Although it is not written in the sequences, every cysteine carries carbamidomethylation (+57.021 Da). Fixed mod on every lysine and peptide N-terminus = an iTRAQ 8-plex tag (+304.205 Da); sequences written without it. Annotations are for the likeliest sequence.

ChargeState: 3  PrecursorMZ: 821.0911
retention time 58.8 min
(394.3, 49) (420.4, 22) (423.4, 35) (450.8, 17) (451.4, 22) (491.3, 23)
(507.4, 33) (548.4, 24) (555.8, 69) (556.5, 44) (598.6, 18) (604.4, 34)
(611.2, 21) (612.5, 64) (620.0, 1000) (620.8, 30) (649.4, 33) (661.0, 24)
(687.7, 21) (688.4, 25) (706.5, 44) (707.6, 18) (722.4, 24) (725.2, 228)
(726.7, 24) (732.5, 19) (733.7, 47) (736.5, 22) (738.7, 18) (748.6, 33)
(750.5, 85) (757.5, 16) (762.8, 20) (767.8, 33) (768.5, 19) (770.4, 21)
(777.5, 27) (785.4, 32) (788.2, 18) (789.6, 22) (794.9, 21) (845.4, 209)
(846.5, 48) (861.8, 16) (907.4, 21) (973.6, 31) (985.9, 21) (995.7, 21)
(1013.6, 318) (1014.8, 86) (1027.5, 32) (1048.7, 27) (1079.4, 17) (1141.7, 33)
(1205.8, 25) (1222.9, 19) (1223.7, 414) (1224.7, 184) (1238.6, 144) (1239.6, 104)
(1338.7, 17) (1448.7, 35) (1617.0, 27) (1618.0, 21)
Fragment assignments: 548.4 = b3, 620.0 = y13++, 649.4 = b4, 661.0 = b11++, 688.4 = b5-H2O, 706.5 = b5, 707.6 = b5 M+1, 725.2 = y15++, 845.4 = y9, 846.5 = y9 M+1, 973.6 = y10, 995.7 = b8-H2O, 1013.6 = b8, 1014.8 = b8 M+1, 1027.5 = y11-NH3, 1141.7 = y12, 1223.7 = b10, 1224.7 = b10 M+1, 1238.6 = y13, 1239.6 = y13 M+1, 1448.7 = y15, 1617.0 = b14, 1618.0 = b14 M+1
Peptide candidates:
1. GEGTGPPLPLPPAQPGAESGGDR: 0.99
Modified residues: only the fixed ones; Calculated monoisotopic mass: 2460.2552 Da; Mass error: -1.5 ppm; Share of listed intensity explained: 73%; Bonds covered: 8 of 22; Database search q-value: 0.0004; Source protein: ATPase family AAA domain-containing protein 3A (Atad3a, Q3KRE0); Protein positions: 12-34

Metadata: The sample was sourced from Rattus rattus. Digestion: trypsin. Run on LTQ Orbitrap Velos, fragmented with CID. Expect fragment mass errors of up to 0.5 m/z.